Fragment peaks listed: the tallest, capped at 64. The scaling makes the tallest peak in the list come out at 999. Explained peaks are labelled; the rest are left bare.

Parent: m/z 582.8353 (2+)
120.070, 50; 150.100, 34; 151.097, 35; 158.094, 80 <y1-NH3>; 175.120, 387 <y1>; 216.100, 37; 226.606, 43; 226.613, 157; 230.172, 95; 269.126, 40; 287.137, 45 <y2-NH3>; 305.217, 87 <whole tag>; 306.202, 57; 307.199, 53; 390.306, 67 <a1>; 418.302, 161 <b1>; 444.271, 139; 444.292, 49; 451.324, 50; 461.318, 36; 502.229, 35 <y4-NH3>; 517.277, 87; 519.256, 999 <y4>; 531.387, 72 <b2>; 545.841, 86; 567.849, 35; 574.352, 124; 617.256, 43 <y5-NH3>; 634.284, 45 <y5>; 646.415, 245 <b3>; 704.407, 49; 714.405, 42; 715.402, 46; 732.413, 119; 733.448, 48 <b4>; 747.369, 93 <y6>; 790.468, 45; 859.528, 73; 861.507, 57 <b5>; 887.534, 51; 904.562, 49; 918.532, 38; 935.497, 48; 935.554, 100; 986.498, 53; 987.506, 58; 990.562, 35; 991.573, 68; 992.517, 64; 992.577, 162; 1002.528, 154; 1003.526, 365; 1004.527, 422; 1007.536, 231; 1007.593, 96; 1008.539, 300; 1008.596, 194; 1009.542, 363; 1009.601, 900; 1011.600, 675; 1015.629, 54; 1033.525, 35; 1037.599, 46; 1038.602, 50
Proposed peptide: [TMTpro]-ILDSQER [0.99]
PTMs: a TMTpro tag on the N-terminus; Elemental formula: C43[13C]7H86N12[15N]2O17; Share of listed intensity explained: 28%; Order not shown by the fragments: none

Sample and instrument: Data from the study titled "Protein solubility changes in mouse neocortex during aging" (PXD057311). The sample was taken from Mus musculus. Sample conditions: run type: fraction series; material: neocortex; fraction: basic pH fraction 54. The proteins had been digested by trypsin. MS instrument: Orbitrap Exploris 480 | fragmentation: HCD.